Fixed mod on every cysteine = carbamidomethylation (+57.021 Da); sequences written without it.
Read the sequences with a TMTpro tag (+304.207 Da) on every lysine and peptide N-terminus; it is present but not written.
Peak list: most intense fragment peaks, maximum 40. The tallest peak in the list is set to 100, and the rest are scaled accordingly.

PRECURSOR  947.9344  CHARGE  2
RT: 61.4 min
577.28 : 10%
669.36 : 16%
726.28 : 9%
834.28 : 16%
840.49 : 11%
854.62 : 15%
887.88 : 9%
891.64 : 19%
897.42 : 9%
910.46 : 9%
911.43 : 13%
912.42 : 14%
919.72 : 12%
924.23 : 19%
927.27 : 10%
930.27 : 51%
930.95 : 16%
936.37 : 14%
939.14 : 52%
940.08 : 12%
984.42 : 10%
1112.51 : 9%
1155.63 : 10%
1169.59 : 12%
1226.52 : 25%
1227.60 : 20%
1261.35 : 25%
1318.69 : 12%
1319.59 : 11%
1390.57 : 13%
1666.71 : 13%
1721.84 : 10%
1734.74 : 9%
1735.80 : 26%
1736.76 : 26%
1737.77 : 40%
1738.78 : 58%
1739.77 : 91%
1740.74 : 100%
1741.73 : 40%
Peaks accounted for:
y7	577.28
b4	669.36
b5	726.28
b7	840.49
y10	854.62
b8	897.42
y11	911.43
p-H2O^2	939.14
b9	984.42
y14	1112.51
b12	1155.63
y15	1169.59
y16	1226.52
y16 M+1	1227.60
b13	1318.69
b13 M+1	1319.59
Proposed sequence: GGSYGGGGSGGGYGGGSGSR
Estimated confidence: very likely
Elemental formula: C70[13C]7H116N24[15N]2O30; Bonds covered: 9 of 19; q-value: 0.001; Source protein: Keratin, type I cytoskeletal 9 (KRT9, P35527); Species: Homo sapiens; Neutral mass: 1893.854 Da; Residues whose order the peaks leave open: G1-Y4, G14-R20

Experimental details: Sampled organism(s): Homo sapiens. Proximity labeling screen to identify signaling partners of the G protein alpha subunit Galphaq in HEK293A cells using TurboID fused to wild-type or constitutively active (Q209L) Galphaq, with a plasma membrane-targeted TurboID-CaaX as a non-specific control, each in triplicate. Biotinylated proteins were captured by streptavidin and quantified by TMT10plex multiplexed LC-MS/MS. The protease here was trypsin. Spectra were recorded on Orbitrap Fusion using CID fragmentation. Fragment m/z values are accurate only to about 0.5.